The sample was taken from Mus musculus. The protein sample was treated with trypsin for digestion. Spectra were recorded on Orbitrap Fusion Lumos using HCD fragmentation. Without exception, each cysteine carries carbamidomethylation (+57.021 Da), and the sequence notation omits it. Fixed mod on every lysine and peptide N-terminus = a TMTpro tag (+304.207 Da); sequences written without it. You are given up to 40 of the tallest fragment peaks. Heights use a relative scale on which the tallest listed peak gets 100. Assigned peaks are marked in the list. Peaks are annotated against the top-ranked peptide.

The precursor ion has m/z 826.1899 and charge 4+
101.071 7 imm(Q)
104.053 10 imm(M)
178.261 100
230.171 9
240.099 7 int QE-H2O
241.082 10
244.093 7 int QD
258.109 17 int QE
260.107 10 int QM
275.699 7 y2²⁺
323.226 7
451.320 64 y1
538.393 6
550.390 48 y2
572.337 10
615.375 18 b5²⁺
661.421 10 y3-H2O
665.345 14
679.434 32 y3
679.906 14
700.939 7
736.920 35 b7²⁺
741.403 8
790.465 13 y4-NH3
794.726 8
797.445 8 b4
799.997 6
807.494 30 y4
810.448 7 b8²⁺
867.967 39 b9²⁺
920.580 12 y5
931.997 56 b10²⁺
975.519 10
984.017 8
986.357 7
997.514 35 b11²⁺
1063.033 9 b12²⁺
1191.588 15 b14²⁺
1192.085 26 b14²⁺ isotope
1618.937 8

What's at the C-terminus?
Lysine (K)

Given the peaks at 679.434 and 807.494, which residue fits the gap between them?
Difference 128.060, in line with glutamine (Q) (residue mass 128.059).

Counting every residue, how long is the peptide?
The peptide has 19 residues.

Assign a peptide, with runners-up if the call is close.
SYLEKQDFDQMMQEIQEVK, 0.99